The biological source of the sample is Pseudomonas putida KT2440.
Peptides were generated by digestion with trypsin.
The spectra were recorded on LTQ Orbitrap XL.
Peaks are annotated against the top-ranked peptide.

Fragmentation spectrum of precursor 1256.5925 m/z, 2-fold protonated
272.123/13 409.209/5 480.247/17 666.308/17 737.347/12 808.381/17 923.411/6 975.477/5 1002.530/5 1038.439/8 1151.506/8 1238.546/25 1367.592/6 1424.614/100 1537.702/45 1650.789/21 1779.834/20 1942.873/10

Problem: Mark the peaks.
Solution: [(272.123, "b3"), (409.209, "y3"), (480.247, "y4"), (666.308, "y6"), (737.347, "y7"), (808.381, "y8"), (923.411, "y9"), (975.477, "b9"), (1038.439, "y10"), (1151.506, "y11"), (1238.546, "y12"), (1367.592, "y13"), (1424.614, "y14"), (1537.702, "y15"), (1650.789, "y16"), (1779.834, "y17"), (1942.873, "y18")]

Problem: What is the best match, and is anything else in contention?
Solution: VDGIGQYELLGESLDDAAGEAFDK
Match confidence: high

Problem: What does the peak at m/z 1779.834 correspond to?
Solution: The peak at m/z 1779.834 comes from y17, that is, the last 17 residues (ELLGESLDDAAGEAFDK), charge 1+.

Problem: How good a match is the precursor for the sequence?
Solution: The error is +2.1 ppm, given a calculated m/z of 1256.5899.

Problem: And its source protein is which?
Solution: tRNA N6-adenosine threonylcarbamoyltransferase (tsaD, Q88QU6), residues 145 to 168.

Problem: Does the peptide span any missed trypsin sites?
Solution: Zero.